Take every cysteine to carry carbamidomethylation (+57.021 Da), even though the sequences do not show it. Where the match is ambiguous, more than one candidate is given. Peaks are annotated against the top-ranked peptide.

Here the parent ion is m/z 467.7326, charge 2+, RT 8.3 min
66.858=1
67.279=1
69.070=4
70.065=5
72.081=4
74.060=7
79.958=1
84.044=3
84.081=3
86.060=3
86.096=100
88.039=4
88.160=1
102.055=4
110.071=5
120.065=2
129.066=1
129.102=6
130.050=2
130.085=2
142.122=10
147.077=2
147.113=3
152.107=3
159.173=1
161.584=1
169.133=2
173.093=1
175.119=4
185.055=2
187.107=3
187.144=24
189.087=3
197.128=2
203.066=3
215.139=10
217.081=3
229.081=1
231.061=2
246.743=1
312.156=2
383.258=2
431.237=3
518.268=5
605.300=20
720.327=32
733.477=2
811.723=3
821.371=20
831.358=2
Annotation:
mz,ion
74.060,imm T
84.044,imm Q-NH3
86.096,imm L/I
88.039,imm D
175.119,y1+
185.055,internal DS-H2O
187.144,a2+
189.087,internal TD-CO
197.128,b2-H2O+
203.066,internal DS
215.139,b2+
217.081,internal TD
312.156,b3-H2O+
431.237,y3+
518.268,y4+
605.300,y5+
720.327,y6+
821.371,y7+
First choice: ITDSSQQR (prob. 99%)
Modified residues: none | Calculated monoisotopic mass: 933.4516 Da | Precursor error: -1.0 ppm | Intensity explained: 74% | Backbone bonds with an ion: 6 of 7 | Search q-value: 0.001 | Observed mass: 933.451 Da | Residues the ladder does not order: none

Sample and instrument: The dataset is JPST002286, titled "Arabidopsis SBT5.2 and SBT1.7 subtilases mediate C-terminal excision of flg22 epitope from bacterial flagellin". Experimental condition: organism: Arabidopsis thaliana; strain: Columbia; material: leaf apoplastic fluid; genotype: wild type; extract: Lys-C/trypsin digest. For digestion, trypsin was used. Spectra were acquired by HCD fragmentation; the instrument was Q Exactive.